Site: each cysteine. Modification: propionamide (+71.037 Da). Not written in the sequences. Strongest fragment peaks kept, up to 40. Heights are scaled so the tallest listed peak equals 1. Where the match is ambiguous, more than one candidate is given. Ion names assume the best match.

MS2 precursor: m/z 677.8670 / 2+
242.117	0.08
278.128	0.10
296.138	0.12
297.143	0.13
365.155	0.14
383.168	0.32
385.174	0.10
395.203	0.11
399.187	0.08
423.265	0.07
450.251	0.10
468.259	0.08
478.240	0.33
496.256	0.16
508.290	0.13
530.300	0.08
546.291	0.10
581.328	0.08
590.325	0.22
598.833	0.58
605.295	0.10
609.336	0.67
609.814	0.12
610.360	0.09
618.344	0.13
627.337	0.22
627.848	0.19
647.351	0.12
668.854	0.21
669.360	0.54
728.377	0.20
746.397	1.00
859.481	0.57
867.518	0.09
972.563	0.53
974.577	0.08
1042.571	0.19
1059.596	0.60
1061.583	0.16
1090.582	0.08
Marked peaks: 746.397 b7 | 609.336 b6 | 1059.596 y9 | 598.833 y10(2+) | 859.481 y7 | 669.360 prec-17(2+) | 972.563 y8 | 478.240 b5-18 | 383.168 b4 | 627.337 y11(2+) | 590.325 y10-17(2+) | 668.854 prec-18(2+) | 728.377 b7-18 | 1042.571 y9-17 | 496.256 b5 | 365.155 b4-18 | 508.290 y4 | 618.344 y11-18(2+) | 296.138 b3 | 395.203 y3 | 278.128 b3-18 | 530.300 y9(2+) | 468.259 a5
Match: TGHSLLHTLYGR 99%
Calculated mass: 1353.7153 Da | Precursor mass error: +3.0 ppm | Share of listed intensity explained: 80% | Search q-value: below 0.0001 | Species: Homo sapiens | Precursor neutral mass: 1353.719 Da | Order not shown by the fragments: Y10-R12

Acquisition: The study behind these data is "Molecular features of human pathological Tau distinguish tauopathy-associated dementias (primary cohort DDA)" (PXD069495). Taxonomy: Homo sapiens. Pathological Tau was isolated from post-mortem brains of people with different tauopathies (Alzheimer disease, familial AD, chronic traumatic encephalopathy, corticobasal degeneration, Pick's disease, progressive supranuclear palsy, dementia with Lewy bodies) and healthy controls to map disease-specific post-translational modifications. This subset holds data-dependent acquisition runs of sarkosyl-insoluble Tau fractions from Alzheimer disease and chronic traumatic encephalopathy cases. The sample: material: cerebral cortex; clinical group: chronic traumatic encephalopathy; extract: sarkosyl-insoluble fraction. The proteins were cleaved with trypsin. The spectra were recorded on timsTOF Pro.